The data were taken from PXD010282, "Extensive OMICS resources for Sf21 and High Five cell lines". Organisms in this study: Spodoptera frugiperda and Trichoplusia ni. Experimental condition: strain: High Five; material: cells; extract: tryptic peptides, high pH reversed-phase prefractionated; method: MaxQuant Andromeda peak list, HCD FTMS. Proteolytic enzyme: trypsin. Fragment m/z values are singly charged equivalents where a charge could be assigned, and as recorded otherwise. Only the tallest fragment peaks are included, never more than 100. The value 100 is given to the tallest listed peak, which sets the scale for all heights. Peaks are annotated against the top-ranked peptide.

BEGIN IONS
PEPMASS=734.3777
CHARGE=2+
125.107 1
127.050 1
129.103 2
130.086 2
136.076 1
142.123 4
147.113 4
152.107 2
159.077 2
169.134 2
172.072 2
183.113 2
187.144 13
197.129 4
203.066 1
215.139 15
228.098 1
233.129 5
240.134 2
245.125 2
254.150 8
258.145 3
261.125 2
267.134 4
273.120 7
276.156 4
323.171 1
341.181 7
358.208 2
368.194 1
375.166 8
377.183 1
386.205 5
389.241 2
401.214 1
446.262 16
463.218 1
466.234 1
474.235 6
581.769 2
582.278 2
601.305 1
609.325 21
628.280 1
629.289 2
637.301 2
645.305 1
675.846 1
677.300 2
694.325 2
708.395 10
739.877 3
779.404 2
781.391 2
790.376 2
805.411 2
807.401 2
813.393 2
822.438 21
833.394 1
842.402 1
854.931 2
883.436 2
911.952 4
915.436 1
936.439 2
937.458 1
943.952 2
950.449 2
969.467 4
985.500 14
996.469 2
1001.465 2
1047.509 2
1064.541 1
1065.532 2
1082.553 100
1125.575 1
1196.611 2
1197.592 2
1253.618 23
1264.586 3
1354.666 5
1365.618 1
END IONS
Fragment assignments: 1082.553 -> y9, 1253.618 -> y11, 609.325 -> y5, 822.438 -> y7, 446.262 -> y4, 215.139 -> b2, 985.500 -> y8, 187.144 -> a2, 708.395 -> y6, 375.166 -> internal NPY, 254.150 -> b3-H2O, 273.120 -> internal TGN, 474.235 -> internal PYNV, 233.129 -> internal PY-CO, 1354.666 -> y12, 386.205 -> b4, 276.156 -> y2, 197.129 -> b2-H2O, 147.113 -> y1, 258.145 -> y2-H2O, 637.301 -> internal PYNVY, 261.125 -> internal PY, 358.208 -> a4, 694.325 -> internal PYNVYG, 159.077 -> internal TG, 129.103 -> y1-H2O, 172.072 -> internal GN, 389.241 -> y3, 1065.532 -> y9-NH3, 805.411 -> y7-NH3, 629.289 -> b6-NH3, 130.086 -> y1-NH3, 377.183 -> internal YNV, 463.218 -> internal YGLE, 466.234 -> b5-NH3, 136.076 -> Y immonium, 842.402 -> b8-NH3, 368.194 -> b4-H2O, 1064.541 -> y9-H2O
Rank 1: LTGNPYNVYGLEK [near certain, 99%]
Formula: C67H102N16O21
Monoisotopic mass: 1466.7405 Da
Mass error: +0.2 ppm
Cleavages seen: 11 of 12
Measured neutral mass: 1466.741 Da
Order not shown by the fragments: G3-N4